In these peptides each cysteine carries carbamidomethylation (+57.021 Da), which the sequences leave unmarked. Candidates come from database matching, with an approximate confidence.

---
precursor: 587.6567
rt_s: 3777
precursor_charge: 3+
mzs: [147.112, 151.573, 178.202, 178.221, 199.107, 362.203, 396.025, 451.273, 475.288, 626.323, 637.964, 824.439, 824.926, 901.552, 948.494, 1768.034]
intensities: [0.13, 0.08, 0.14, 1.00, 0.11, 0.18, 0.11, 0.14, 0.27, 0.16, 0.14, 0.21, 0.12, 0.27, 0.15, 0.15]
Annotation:
ion	m/z
y(1)	147.112
internal PT	199.107
y(3)	362.203
y(7)²⁺	451.273
y(4)	475.288
b(6)	626.323
y(14)²⁺	824.439
y(7)	901.552
Leading candidate: IPTGQEYAAK(+114.04)IINTK
Confidence in the match: probable
Mods: a diglycine remnant of ubiquitin on K10 | Molecular formula: C78H129N21O25 | Intensity explained: 44% | Backbone bonds with an ion: 6 of 14 | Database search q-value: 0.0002 | Species: Homo sapiens

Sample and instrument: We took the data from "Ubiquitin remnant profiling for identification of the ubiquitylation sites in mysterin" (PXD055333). Species sampled: Homo sapiens. Experimental condition: strain: HEK293T; material: cells; genotype: mysterin ATPase mutant (K2426A/K2775A) overexpression; extract: K-ε-GG ubiquitin remnant peptide enrichment. The peptides result from digestion with trypsin. Mass spectrometer: Orbitrap Fusion Lumos. Fragmentation method: HCD.